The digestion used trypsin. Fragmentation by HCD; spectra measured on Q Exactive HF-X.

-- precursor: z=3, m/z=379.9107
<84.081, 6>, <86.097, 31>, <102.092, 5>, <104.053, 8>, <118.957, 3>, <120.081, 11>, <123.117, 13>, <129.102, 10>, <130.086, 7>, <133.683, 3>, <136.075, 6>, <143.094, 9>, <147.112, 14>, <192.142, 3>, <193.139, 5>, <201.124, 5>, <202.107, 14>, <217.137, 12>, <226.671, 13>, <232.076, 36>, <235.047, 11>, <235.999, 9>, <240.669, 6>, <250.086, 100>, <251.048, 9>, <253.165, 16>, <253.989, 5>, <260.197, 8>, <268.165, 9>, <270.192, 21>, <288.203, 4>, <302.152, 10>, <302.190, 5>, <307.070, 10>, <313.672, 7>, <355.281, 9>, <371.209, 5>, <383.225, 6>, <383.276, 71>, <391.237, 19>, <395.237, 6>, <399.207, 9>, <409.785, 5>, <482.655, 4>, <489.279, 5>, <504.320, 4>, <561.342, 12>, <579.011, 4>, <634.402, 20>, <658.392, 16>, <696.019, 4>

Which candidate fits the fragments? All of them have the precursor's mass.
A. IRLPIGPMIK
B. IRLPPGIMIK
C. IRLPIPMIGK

Candidate B. Count the b and y ions that match: 8 for A, 11 for B and 6 for C.

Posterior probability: 0.99
Peaks accounted for:
- y1+, 147.112
- y2+, 260.197
- y3+, 391.237
- y4+, 504.320
- y5+, 561.342
- y6+, 658.392
- b2+, 270.192
- b3+, 383.276
- b3++, 192.142
- b4++, 240.669
- b6+, 634.402
- y1-H2O+, 129.102
- y1-NH3+, 130.086
- b2-NH3+, 253.165
- a3+, 355.281
- internal PGI, 268.165
- internal GIM, 302.152
- internal PGIM, 399.207
- imm. K-NH3, 84.081
- imm. L/I, 86.097
- imm. M, 104.053